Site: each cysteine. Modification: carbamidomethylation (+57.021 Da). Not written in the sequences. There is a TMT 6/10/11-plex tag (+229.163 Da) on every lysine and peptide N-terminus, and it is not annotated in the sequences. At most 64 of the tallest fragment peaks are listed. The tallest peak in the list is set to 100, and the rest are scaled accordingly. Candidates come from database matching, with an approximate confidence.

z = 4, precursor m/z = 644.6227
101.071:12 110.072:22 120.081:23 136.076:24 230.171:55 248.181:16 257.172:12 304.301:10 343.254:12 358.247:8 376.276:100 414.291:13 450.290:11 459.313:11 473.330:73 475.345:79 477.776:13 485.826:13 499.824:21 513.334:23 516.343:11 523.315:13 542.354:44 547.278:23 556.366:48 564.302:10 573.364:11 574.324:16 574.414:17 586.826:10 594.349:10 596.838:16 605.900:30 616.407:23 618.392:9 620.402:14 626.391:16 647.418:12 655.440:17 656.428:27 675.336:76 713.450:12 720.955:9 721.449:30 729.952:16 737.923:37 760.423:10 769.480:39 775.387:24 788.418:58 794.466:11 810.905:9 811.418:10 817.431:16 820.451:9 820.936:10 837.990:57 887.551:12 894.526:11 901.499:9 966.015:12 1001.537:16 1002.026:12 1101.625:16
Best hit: EGMQLISEKPETEAVVK [0.99]
Modified residues: only the fixed ones; Calculated mass: 2574.4547 Da; Error: +2.7 ppm; Intensity explained: 41%; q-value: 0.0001; Protein match: Spectrin beta chain (Sptbn1, A6JQC5); Protein positions: 1336-1352; Precursor neutral mass: 2574.462 Da; Residues whose order the peaks leave open: E1-M3, P10-E13
Fragment ions: 376.276 = y1, 475.345 = y2, 574.414 = y3, 729.952 = y9(2+), 794.466 = y10(2+), 837.990 = y11(2+), 894.526 = y12(2+), 547.278 = b3, 675.336 = b4, 788.418 = b5, 901.499 = b6, 737.923 = b9(2+), 966.015 = b13(2+), 1001.537 = b14(2+), 760.423 = a5, 101.071 = immonium Q, 230.171 = intact tag

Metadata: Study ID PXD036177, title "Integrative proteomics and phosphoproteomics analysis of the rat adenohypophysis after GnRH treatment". This sample is of Rattus norvegicus origin. Experimental condition: material: adenohypophysis; multiplexed conditions: negative control and GnRH (gonadorelin) treated. The protein sample was treated with trypsin for digestion. Acquisition details: instrument Q Exactive HF, fragmentation HCD.